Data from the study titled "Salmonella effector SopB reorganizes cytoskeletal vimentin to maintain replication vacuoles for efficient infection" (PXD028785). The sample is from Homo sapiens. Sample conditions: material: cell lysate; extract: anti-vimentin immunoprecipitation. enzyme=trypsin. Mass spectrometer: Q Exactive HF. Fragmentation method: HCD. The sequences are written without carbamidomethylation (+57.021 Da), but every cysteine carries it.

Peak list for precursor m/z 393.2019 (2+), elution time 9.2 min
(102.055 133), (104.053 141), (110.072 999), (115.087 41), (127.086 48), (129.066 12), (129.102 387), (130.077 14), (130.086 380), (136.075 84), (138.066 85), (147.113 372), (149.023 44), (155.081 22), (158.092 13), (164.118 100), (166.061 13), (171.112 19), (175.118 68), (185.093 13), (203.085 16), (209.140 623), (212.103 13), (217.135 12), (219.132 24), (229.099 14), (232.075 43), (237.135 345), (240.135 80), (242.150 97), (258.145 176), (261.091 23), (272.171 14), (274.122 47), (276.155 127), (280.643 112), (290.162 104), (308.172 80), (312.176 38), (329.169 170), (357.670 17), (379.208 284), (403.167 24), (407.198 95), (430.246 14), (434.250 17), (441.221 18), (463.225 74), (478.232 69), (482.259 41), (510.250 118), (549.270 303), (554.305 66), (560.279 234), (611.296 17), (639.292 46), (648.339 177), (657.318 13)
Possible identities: {"HVAAMEK": "99%"}
Theoretical neutral mass: 784.3902 Da | Explained intensity: 77% | Backbone bonds with an ion: 6 of 6 | Source protein: Hexokinase HKDC1 (HKDC1, Q2TB90) | Species: Homo sapiens | Residues the ladder does not order: none
Fragment annotation:
* 147.11 = y1
* 276.16 = y2
* 407.20 = y3
* 478.23 = y4
* 549.27 = y5
* 648.34 = y6
* 237.14 = b2
* 308.17 = b3
* 379.21 = b4
* 510.25 = b5
* 639.29 = b6
* 129.10 = y1-18
* 130.09 = y1-17
* 258.15 = y2-18
* 290.16 = b3-18
* 209.14 = a2
* 611.30 = a6
* 171.11 = int(VA)
* 203.09 = int(AM)
* 242.15 = int(VAA)
* 261.09 = int(ME)
* 274.12 = int(AAM)
* 403.17 = int(AAME)
* 102.06 = Imm-E
* 104.05 = Imm-M
* 110.07 = Imm-H